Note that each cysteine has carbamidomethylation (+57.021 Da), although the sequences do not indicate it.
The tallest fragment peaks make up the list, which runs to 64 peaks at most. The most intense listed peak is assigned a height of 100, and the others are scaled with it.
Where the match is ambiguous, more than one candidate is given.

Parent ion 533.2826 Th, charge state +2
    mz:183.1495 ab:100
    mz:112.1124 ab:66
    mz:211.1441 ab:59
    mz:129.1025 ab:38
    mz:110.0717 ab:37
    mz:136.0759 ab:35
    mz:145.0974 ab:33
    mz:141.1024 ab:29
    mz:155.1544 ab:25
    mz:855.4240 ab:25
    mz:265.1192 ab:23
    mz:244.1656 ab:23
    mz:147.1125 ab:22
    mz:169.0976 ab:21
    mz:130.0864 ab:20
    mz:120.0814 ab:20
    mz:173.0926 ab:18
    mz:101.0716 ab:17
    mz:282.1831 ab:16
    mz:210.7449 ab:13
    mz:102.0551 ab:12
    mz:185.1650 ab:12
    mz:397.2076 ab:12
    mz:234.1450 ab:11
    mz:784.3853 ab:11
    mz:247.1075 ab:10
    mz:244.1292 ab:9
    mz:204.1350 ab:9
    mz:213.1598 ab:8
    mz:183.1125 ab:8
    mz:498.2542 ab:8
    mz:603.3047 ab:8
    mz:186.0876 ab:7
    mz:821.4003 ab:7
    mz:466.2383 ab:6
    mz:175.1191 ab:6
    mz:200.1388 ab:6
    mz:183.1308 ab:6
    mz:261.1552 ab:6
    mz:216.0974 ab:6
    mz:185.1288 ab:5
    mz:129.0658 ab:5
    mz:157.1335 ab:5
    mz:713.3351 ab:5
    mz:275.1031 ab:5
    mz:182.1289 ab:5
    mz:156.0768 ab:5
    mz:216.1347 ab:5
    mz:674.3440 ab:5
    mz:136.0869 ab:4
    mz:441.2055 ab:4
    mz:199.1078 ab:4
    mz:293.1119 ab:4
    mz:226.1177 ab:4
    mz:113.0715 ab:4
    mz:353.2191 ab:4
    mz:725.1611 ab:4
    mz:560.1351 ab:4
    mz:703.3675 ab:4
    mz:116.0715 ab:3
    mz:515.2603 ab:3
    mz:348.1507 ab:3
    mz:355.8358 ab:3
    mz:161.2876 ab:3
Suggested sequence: (+26)-IAAANTTYSK
ID confidence: 85%
PTMs: an acetaldehyde adduct on the N-terminus
Share of listed intensity explained: 52%
Precursor neutral mass: 1064.551 Da
Residues the ladder does not order: I1-A2, N5-T6
What each peak is:
    mz:183.1495 ab:100 = a2
    mz:112.1124 ab:66 = a1
    mz:211.1441 ab:59 = b2
    mz:129.1025 ab:38 = y1-H2O
    mz:110.0717 ab:37 = ?
    mz:136.0759 ab:35 = Y immonium
    mz:145.0974 ab:33 = ?
    mz:141.1024 ab:29 = ?
    mz:155.1544 ab:25 = ?
    mz:855.4240 ab:25 = y8
    mz:265.1192 ab:23 = internal-TY
    mz:244.1656 ab:23 = ?
    mz:147.1125 ab:22 = y1
    mz:169.0976 ab:21 = ?
    mz:130.0864 ab:20 = y1-NH3
    mz:120.0814 ab:20 = ?
    mz:173.0926 ab:18 = ?
    mz:101.0716 ab:17 = ?
    mz:282.1831 ab:16 = b3
    mz:210.7449 ab:13 = ?
    mz:102.0551 ab:12 = ?
    mz:185.1650 ab:12 = ?
    mz:397.2076 ab:12 = y3
    mz:234.1450 ab:11 = y2
    mz:784.3853 ab:11 = y7
    mz:247.1075 ab:10 = internal-TY-H2O
    mz:244.1292 ab:9 = ?
    mz:204.1350 ab:9 = ?
    mz:213.1598 ab:8 = ?
    mz:183.1125 ab:8 = ?
    mz:498.2542 ab:8 = y4
    mz:603.3047 ab:8 = ?
    mz:186.0876 ab:7 = internal-AN
    mz:821.4003 ab:7 = ?
    mz:466.2383 ab:6 = ?
    mz:175.1191 ab:6 = ?
    mz:200.1388 ab:6 = ?
    mz:183.1308 ab:6 = ?
    mz:261.1552 ab:6 = ?
    mz:216.0974 ab:6 = internal-NT
    mz:185.1288 ab:5 = ?
    mz:129.0658 ab:5 = ?
    mz:157.1335 ab:5 = ?
    mz:713.3351 ab:5 = ?
    mz:275.1031 ab:5 = ?
    mz:182.1289 ab:5 = ?
    mz:156.0768 ab:5 = ?
    mz:216.1347 ab:5 = y2-H2O
    mz:674.3440 ab:5 = ?
    mz:136.0869 ab:4 = ?
    mz:441.2055 ab:4 = ?
    mz:199.1078 ab:4 = ?
    mz:293.1119 ab:4 = ?
    mz:226.1177 ab:4 = ?
    mz:113.0715 ab:4 = ?
    mz:353.2191 ab:4 = b4
    mz:725.1611 ab:4 = ?
    mz:560.1351 ab:4 = ?
    mz:703.3675 ab:4 = ?
    mz:116.0715 ab:3 = ?
    mz:515.2603 ab:3 = ?
    mz:348.1507 ab:3 = ?
    mz:355.8358 ab:3 = ?
    mz:161.2876 ab:3 = ?

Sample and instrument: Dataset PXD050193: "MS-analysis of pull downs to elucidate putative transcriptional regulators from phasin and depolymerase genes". Organism: Cupriavidus necator H16. The sample: strain: Re2058/pCB113 (derived from H16); material: promoter pull-down eluate from crude protein extract; medium: mineral salts medium with canola oil and urea; treatment: promoter DNA pull-down. Enzyme: trypsin. Acquisition instrument: Q Exactive HF. Note that fragments of known charge are reported as if singly charged.